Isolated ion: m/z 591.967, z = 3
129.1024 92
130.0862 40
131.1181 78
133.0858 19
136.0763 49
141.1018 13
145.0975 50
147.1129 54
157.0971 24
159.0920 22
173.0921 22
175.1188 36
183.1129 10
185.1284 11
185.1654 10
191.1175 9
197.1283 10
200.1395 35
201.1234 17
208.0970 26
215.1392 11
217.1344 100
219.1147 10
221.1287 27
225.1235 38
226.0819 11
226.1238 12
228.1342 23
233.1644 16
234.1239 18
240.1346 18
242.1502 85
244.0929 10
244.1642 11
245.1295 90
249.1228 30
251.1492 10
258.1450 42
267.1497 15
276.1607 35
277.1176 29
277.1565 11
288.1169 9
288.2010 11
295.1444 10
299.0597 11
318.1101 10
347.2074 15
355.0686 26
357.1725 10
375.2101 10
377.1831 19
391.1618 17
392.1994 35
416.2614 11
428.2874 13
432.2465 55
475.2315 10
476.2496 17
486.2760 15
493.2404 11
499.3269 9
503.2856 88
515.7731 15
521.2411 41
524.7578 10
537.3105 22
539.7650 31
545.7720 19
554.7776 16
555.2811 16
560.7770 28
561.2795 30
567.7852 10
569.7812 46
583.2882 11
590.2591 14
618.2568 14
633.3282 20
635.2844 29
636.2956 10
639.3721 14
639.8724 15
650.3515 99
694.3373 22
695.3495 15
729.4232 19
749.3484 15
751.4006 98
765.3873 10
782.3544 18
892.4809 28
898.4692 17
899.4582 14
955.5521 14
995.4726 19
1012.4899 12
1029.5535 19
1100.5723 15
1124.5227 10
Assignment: LQPFFENFTFAGVEK (99%)
PTMs: none
Chemical formula: C86H120N18O23
Monoisotopic mass: 1772.8774 Da
Matched intensity: 39%
Residues whose order the peaks leave open: L1-Q2, P3-F4, E6-N7, G12-V13
Annotated peaks:
  147.1129 y1+
  276.1607 y2+
  432.2465 y4+
  503.2856 y5+
  650.3515 y6+
  751.4006 y7+
  898.4692 y8+
  242.1502 b2+
  486.2760 b4+
  633.3282 b5+
  1124.5227 b9+
  129.1024 y1-H2O+
  130.0862 y1-NH3+
  258.1450 y2-H2O+
  995.4726 y9-NH3+
  636.2956 y11-NH3++
  225.1235 b2-NH3+
  228.1342 internal AGV
  377.1831 internal TFAG
  391.1618 internal FEN
  392.1994 internal PFF
  521.2411 internal PFFE
  635.2844 internal PFFEN
  782.3544 internal PFFENF

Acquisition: The biological material was derived from Trichuris suis. SDS-PAGE band excised, reduced, alkylated, in-gel trypsin digestion; nano-LC on Acclaim PepMap C18 (25 cm) with acetonitrile/formic acid gradient; Q Exactive HF Orbitrap, positive mode, top-10 HCD data-dependent acquisition. The enzyme used for digestion was trypsin.